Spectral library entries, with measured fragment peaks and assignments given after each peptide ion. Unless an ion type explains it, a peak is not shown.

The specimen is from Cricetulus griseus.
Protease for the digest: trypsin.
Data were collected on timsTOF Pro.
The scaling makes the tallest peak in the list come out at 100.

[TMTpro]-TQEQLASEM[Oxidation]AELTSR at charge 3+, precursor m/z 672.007
175.119 = 27 [y(1)]
406.264 = 41 [b(1)]
476.282 = 16 [y(4)]
534.320 = 76 [b(2)]
663.364 = 93 [b(3)]
676.364 = 35 [y(6)]
763.424 = 26 [a(4)]
791.422 = 100 [b(4)]
888.440 = 16 [y(8)-64]
958.508 = 14 [b(6)-17]
975.475 = 57 [y(9)-64]
1039.469 = 14 [y(9)]
1046.512 = 45 [y(10)-64]
How sure: 0.99

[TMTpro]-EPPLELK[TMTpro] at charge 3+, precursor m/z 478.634
102.055 = 3 [imm(E)]
305.215 = 11 [intact tag]
406.261 = 20 [a(1)]
434.256 = 100 [b(1)]
437.243 = 2 [int(PPLE)]
451.319 = 21 [y(1)]
531.308 = 49 [b(2)]
564.405 = 6 [y(2)]
How sure: 0.98